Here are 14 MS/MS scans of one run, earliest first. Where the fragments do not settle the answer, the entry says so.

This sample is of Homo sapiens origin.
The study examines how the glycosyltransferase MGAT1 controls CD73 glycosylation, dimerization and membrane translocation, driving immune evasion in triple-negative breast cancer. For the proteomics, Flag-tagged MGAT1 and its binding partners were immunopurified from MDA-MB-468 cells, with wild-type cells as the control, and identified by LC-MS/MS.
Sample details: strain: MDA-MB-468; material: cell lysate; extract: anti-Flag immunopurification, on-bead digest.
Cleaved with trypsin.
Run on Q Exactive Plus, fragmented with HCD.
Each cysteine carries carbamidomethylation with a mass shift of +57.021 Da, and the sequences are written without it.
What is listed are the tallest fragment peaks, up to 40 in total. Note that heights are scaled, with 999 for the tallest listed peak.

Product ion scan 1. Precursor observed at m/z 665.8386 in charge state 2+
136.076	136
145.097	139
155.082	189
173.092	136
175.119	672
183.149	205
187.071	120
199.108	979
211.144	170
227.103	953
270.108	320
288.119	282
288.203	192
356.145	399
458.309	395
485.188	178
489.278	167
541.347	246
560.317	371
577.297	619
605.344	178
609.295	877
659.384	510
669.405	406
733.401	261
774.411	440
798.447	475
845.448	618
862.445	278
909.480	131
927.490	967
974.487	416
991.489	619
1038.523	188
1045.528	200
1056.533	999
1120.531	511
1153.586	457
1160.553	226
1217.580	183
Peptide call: ERAEADVASLNR (almost certain, 99%)
Monoisotopic mass: 1329.6637 Da
Error: -0.8 ppm
Intensity explained: 21%
Observed mass: 1329.663 Da
Fragment annotation:
| m/z | ion |
|---|---|
| 175.12 | y1 |
| 845.45 | y8 |
| 659.38 | y6 |
| 774.41 | y7 |
| 974.49 | y9 |
| 560.32 | y5 |
| 1045.53 | y10 |
| 489.28 | y4 |

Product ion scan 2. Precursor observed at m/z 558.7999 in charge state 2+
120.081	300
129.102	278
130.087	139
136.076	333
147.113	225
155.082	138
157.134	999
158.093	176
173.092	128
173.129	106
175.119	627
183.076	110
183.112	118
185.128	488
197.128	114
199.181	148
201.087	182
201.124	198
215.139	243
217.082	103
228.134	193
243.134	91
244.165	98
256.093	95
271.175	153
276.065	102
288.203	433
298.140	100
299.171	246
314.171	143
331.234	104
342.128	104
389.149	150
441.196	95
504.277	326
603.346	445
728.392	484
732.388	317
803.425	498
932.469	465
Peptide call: no reliable match
Observed mass: 1115.585 Da

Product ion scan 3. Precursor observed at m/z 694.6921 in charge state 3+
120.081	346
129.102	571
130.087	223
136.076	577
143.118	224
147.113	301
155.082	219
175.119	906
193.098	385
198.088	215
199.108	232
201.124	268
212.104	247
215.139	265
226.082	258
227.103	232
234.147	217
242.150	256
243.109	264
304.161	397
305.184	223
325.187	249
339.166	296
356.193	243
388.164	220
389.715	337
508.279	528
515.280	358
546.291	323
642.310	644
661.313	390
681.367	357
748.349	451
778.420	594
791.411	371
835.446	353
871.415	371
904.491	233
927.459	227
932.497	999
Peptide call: LPNLSSPSAEGPPGPPSGPAPR (highly likely, 90%)
Monoisotopic mass: 2081.0542 Da
Error: +0.1 ppm
Intensity explained: 36%
Observed mass: 2081.054 Da
Fragment annotation:
| m/z | ion |
|---|---|
| 932.50 | y10 |
| 175.12 | y1 |
| 778.42 | y8 |
| 508.28 | b5-NH3 |
| 515.28 | y11²⁺ |
| 681.37 | y7 |
| 835.45 | y9 |
| 389.72 | y8²⁺ |
| 339.17 | internal GPPS |
| 325.19 | b3 |
| 927.46 | y20-H2O²⁺ |
Probable co-eluting peptide: QNLQLCVQVASK, charge 2, m/z 694.37; its peaks: y1 147.11, y2 234.15, b2 243.11, y3 305.18, b3 356.19, y7 791.41, y8 904.49

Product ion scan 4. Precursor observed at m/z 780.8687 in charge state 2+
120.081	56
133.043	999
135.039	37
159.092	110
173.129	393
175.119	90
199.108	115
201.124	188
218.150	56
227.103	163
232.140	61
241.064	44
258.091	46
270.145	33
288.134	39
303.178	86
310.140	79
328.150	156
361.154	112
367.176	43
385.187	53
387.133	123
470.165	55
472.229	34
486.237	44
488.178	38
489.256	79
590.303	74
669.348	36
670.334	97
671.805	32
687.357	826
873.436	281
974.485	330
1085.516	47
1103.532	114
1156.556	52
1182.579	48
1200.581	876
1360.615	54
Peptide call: SLCPETWPTWAGR (highly likely, 90%)
Monoisotopic mass: 1559.7191 Da
Error: +2.4 ppm
Intensity explained: 95%
Observed mass: 1559.723 Da
Fragment annotation:
| m/z | ion |
|---|---|
| 133.04 | imm(C(cam)) |
| 1200.58 | y10 |
| 687.36 | y6 |
| 173.13 | a2 |
| 974.49 | y8 |
| 873.44 | y7 |
| 201.12 | b2 |
| 227.10 | internal PE |
| 328.15 | internal PET |
| 387.13 | internal CPE |
| 199.11 | internal PT |
| 1103.53 | y9 |
| 361.15 | b3 |
| 159.09 | imm(W) |
| 670.33 | y6-NH3 |
| 175.12 | y1 |
| 303.18 | y3 |
| 489.26 | y4 |
| 310.14 | internal PET-H2O |
| 590.30 | y5 |
| 232.14 | y2 |
| 1360.62 | y11 |
| 385.19 | internal TWP |
| 1182.58 | y10-H2O |
| 1085.52 | y9-H2O |
| 258.09 | internal CP |
| 486.24 | internal TWPT |
| 367.18 | internal TWP-H2O |
| 288.13 | internal TW |
| 488.18 | internal CPET |
| 669.35 | y6-H2O |
| 472.23 | y4-NH3 |
| 671.81 | y11-H2O²⁺ |

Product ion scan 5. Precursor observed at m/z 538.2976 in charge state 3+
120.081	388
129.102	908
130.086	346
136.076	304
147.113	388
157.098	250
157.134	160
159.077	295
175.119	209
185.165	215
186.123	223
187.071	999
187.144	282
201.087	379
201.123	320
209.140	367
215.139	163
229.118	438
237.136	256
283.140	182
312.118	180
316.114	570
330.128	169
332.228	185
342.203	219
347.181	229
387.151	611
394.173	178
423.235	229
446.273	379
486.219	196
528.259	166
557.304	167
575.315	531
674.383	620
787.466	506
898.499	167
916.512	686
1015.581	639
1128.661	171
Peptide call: HVQYLDFLHTVIK (about even, 40%)
Observed mass: 1611.871 Da
Fragment annotation:
| m/z | ion |
|---|---|
| 129.10 | y1-H2O |
| 147.11 | y1 |
| 120.08 | imm(F) |
| 209.14 | a2 |
| 130.09 | y1-NH3 |
| 136.08 | imm(Y) |
| 237.14 | b2 |
| 347.18 | b3-H2O |
| 528.26 | b4 |

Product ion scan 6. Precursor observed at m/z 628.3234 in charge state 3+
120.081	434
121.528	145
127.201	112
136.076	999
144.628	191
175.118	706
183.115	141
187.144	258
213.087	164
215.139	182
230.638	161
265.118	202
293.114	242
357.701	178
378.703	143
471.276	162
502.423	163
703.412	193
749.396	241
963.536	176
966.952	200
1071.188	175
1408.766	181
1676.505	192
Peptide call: unassigned
Observed mass: 1881.948 Da

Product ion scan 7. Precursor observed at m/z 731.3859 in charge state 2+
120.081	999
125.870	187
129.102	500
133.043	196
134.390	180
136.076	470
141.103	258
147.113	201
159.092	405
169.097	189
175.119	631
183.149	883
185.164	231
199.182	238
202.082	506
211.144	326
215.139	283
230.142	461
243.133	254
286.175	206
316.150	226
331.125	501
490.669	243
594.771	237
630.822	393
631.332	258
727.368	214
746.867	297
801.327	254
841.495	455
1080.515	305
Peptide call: no reliable match
Observed mass: 1460.757 Da

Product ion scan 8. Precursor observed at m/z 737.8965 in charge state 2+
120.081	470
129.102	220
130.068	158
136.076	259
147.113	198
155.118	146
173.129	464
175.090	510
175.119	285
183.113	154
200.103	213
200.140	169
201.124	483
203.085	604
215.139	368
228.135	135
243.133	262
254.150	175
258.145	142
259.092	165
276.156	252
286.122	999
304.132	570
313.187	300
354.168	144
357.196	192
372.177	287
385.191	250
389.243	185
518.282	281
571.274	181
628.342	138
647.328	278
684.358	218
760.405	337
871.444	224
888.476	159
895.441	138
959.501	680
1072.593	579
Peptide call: MATVLAQLEEIEK (almost certain, 99%)
Monoisotopic mass: 1473.7749 Da
Error: +2.4 ppm
Intensity explained: 79%
Observed mass: 1473.778 Da
Fragment annotation:
| m/z | ion |
|---|---|
| 286.12 | b3-H2O |
| 959.50 | y8 |
| 203.09 | b2 |
| 1072.59 | y9 |
| 304.13 | b3 |
| 175.09 | a2 |
| 201.12 | internal TV |
| 173.13 | internal TV-CO |
| 215.14 | internal LE-CO |
| 760.41 | y6 |
| 313.19 | internal LAQ |
| 372.18 | internal LEE |
| 518.28 | y4 |
| 647.33 | y5 |
| 243.13 | internal LE |
| 276.16 | y2 |
| 385.19 | b4-H2O |
| 871.44 | y7-NH3 |
| 129.10 | y1-H2O |
| 200.10 | internal AQ |
| 147.11 | y1 |
| 389.24 | y3 |
| 259.09 | internal EE |
| 888.48 | y7 |
| 183.11 | internal TV-H2O |
| 354.17 | internal LEE-H2O |
| 258.15 | y2-H2O |
| 628.34 | y11-NH3²⁺ |

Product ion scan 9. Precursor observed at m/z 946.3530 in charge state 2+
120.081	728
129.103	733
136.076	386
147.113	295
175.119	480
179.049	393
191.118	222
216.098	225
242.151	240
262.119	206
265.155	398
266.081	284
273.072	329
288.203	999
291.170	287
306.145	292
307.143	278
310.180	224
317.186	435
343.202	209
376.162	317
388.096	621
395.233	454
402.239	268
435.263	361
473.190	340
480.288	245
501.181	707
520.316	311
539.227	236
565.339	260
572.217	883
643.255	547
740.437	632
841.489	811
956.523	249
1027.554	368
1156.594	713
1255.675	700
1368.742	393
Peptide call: unknown
Observed mass: 1890.691 Da

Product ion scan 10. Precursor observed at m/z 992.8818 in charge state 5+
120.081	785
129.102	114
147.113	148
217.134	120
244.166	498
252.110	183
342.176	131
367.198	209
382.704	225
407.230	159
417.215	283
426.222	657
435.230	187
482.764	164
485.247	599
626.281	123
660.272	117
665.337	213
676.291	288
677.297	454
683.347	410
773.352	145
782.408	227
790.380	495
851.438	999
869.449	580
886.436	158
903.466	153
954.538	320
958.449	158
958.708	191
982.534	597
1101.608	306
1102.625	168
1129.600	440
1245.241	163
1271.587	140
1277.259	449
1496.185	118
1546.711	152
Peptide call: none found
Observed mass: 4959.373 Da

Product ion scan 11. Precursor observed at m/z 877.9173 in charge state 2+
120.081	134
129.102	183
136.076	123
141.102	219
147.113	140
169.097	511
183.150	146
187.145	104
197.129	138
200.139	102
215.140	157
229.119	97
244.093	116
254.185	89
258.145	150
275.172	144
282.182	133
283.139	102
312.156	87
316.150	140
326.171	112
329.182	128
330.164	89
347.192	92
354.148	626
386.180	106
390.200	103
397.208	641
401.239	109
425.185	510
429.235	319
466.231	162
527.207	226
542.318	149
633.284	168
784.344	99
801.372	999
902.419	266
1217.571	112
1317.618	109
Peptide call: unidentified
Observed mass: 1753.820 Da

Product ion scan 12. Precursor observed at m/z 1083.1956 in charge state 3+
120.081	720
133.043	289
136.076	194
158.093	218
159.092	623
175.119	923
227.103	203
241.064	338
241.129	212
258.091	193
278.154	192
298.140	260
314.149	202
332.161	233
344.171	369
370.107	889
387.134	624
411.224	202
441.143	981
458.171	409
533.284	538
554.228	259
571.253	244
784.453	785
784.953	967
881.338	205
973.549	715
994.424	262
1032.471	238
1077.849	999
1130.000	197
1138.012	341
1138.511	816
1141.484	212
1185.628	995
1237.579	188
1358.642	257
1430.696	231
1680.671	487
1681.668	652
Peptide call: RECFGACLFTCYDLLRPDVVLETAWR (highly likely, 90%)
Monoisotopic mass: 3246.5413 Da
Error: +7.3 ppm
Intensity explained: 60%
Observed mass: 3246.565 Da
Fragment annotation:
| m/z | ion |
|---|---|
| 1185.63 | y10 |
| 784.95 | y13²⁺ 13C |
| 175.12 | y1 |
| 1138.51 | b18²⁺ 13C |
| 784.45 | y13²⁺ |
| 120.08 | imm(F) |
| 973.55 | y8 |
| 1681.67 | b13 13C |
| 159.09 | imm(W) |
| 533.28 | y4 |
| 1680.67 | b13 |
| 344.17 | y2-NH3 |
| 1138.01 | b18²⁺ |
| 133.04 | imm(C(cam)) |
| 994.42 | b8 |
| 571.25 | b9²⁺ |
| 158.09 | y1-NH3 |
| 1141.48 | b9 |
| 881.34 | b7 |
| 411.22 | internal PDVV |
| 136.08 | imm(Y) |

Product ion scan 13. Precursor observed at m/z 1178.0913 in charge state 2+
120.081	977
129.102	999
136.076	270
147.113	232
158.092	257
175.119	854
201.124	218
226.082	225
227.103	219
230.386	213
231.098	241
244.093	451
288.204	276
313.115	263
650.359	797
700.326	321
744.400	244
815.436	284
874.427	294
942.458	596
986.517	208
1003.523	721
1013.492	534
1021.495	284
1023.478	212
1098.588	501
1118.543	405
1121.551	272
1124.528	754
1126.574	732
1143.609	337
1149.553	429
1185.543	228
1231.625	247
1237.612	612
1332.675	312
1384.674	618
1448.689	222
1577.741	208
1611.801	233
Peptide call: SVNESLNNLFITEEDYQALR (highly likely, 90%)
Monoisotopic mass: 2354.1390 Da
Error: +12.3 ppm
Intensity explained: 49%
Observed mass: 2354.168 Da
Fragment annotation:
| m/z | ion |
|---|---|
| 120.08 | imm(F) |
| 175.12 | y1 |
| 650.36 | y5 |
| 1124.53 | y9 |
| 1384.67 | y11 |
| 1237.61 | y10 |
| 244.09 | internal NE |
| 1118.54 | b10 |
| 1332.68 | b12 |
| 288.20 | y2 |
| 136.08 | imm(Y) |
| 158.09 | y1-NH3 |
| 1231.63 | b11 |
| 231.10 | internal TE |
| 1611.80 | y13 |
| 226.08 | internal NE-H2O |
| 201.12 | internal SL |
| 1023.48 | y8 |

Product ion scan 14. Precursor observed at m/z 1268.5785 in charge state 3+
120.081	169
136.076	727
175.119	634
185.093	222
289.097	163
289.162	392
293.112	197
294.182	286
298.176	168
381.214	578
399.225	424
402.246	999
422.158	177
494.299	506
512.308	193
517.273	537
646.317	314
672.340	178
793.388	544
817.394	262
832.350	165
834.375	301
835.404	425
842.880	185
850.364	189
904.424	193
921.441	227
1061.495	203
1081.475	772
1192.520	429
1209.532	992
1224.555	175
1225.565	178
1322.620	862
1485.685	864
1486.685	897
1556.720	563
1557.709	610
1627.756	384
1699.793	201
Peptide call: SPLTICYPEYTGSNTYEEAAAYIQCQFEDLNR (highly likely, 90%)
Monoisotopic mass: 3802.6767 Da
Error: +9.7 ppm
Intensity explained: 86%
Observed mass: 3802.714 Da
Fragment annotation:
| m/z | ion |
|---|---|
| 402.25 | y3 |
| 1209.53 | y9 |
| 1486.69 | y11 13C |
| 1485.69 | y11 |
| 1322.62 | y10 |
| 1081.48 | y8 |
| 136.08 | imm(Y) |
| 175.12 | y1 |
| 381.21 | b4-H2O |
| 1556.72 | y12 |
| 793.39 | y6 |
| 517.27 | y4 |
| 494.30 | b5-H2O |
| 835.40 | b7 |
| 399.23 | b4 |
| 289.16 | y2 |
| 1627.76 | y13 |
| 646.32 | y5 |
| 817.39 | b7-H2O |
| 921.44 | y7 |
| 185.09 | b2 |
| 1061.50 | b9 |
| 293.11 | internal EY |
| 904.42 | y7-NH3 |
| 512.31 | b5 |
| 672.34 | b6 |
| 1225.57 | b10 13C |
| 422.16 | internal YEE |
| 1224.56 | b10 |
| 120.08 | imm(F) |
| 298.18 | b3 |
| 289.10 | internal QC |